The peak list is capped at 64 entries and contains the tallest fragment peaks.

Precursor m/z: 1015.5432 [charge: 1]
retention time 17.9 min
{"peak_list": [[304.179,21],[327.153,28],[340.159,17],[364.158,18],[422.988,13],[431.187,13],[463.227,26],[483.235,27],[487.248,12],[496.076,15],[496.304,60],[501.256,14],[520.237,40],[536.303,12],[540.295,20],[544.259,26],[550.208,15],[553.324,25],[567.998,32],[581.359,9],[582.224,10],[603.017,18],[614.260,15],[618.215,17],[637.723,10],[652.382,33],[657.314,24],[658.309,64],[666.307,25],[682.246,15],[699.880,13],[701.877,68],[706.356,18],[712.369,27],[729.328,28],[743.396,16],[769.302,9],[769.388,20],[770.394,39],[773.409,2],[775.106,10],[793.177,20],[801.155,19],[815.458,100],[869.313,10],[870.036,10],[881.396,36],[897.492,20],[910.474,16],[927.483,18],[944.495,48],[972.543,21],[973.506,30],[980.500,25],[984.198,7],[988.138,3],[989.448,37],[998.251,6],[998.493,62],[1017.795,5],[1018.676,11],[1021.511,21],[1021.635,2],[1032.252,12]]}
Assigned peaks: 496.304 [y4], 553.324 [y5 +G], 652.382 [y6 +V], 815.458 [y7 +Y], 944.495 [y8 +E], 364.158 [b3 +AEY], 463.227 [b4 +V], 520.237 [b5 +G], 657.314 [b6 +H], 770.394 [b7 +L], 536.303 [y5-NH3], 927.483 [y8-NH3], 998.493 [parent-NH3]
Candidate: AEYVGHLRA
Confidence in the match: firm
Chemical formula: C45H70N14O13
Monoisotopic mass: 1014.5247 Da
Mass error: +11.1 ppm
Share of listed intensity explained: 34%
Source protein: Protein deacetylase HDAC6 (HDAC6, Q9UBN7)
Location: 542-550
Species: Homo sapiens

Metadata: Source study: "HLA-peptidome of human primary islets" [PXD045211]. Sample organism: Homo sapiens. The study asks how interferon-alpha changes the HLA class I peptide repertoire presented by pancreatic beta cells, relevant to type 1 diabetes. This dataset holds the validation arm: HLA-I-bound peptides eluted from untreated primary human islet preparations from two non-diabetic donors, each injected twice. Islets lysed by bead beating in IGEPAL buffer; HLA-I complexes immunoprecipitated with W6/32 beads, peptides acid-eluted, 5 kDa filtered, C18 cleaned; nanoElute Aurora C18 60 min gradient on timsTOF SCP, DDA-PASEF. Experimental condition: material: pancreatic islets; clinical group: non-diabetic donor; treatment: none (untreated); extract: HLA class I-bound peptides (W6/32 immunoprecipitation). Take into account that no protease digestion was applied to these peptides. MS/MS acquired on timsTOF SCP.